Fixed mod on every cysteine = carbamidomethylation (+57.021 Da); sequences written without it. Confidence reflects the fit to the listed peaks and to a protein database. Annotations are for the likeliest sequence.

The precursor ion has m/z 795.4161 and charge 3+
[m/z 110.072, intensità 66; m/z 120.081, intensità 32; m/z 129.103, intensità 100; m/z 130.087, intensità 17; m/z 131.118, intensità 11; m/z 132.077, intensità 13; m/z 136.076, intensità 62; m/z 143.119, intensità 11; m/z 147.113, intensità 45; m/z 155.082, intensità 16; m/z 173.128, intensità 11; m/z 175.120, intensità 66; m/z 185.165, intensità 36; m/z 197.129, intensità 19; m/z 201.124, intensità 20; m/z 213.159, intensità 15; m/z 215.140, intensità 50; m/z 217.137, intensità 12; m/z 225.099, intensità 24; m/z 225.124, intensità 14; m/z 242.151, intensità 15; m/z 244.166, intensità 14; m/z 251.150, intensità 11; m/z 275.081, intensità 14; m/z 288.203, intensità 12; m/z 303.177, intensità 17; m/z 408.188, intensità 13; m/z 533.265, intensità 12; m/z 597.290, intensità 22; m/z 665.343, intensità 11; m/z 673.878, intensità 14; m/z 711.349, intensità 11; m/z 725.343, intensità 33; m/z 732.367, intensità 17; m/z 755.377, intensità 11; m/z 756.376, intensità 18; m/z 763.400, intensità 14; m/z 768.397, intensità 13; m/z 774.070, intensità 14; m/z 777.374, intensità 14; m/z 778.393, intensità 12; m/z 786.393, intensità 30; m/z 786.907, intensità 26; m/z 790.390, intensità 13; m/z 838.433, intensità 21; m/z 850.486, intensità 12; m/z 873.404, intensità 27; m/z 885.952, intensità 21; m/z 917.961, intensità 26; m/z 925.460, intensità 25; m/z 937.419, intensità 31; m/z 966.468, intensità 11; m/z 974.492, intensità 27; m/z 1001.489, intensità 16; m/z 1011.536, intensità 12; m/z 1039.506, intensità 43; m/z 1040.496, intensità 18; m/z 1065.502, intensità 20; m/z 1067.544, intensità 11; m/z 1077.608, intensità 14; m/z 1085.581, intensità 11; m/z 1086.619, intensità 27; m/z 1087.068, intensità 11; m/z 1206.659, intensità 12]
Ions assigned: [(110.072, "imm. H"), (175.120, "y1"), (185.165, "a2"), (213.159, "b2"), (303.177, "y2"), (533.265, "y4"), (711.349, "y11²⁺"), (850.486, "b8"), (873.404, "y7-CH4SO"), (885.952, "y15-CH4SO²⁺"), (917.961, "y15²⁺"), (937.419, "y7"), (974.492, "y16²⁺"), (1065.502, "y8"), (1077.608, "b10"), (1206.659, "b11")]
Sequence: LVSHLTAQLNELKEQM[Oxidation]TEQR
Conf.: almost certain
Modifications: oxidation on M16
Molecular formula: C100H170N30O35S
Monoisotopic mass: 2383.2166 Da
Cleavages seen: 12 of 19
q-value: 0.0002
From protein: Inositol 1,4,5-trisphosphate-gated calcium channel ITPR3 (ITPR3, Q14573)
Location: 2635-2654
Species: Homo sapiens
Stretches of unproven order: L1-V2, S3-H4, T6-Q8, E14-M16, T17-E18

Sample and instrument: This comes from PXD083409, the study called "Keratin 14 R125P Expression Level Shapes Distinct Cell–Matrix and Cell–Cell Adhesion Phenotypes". In terms of species, the sample is from Homo sapiens. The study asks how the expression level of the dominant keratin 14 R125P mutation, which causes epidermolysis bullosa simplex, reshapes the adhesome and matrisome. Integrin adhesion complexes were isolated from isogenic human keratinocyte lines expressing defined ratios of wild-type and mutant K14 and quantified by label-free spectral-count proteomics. Sample conditions: material: integrin adhesion complexes from keratinocytes; time: 72 h culture; extract: DTBP-crosslinked integrin adhesion complex isolation, in-gel trypsin digestion. The digesting enzyme was trypsin. The data come from Q Exactive HF.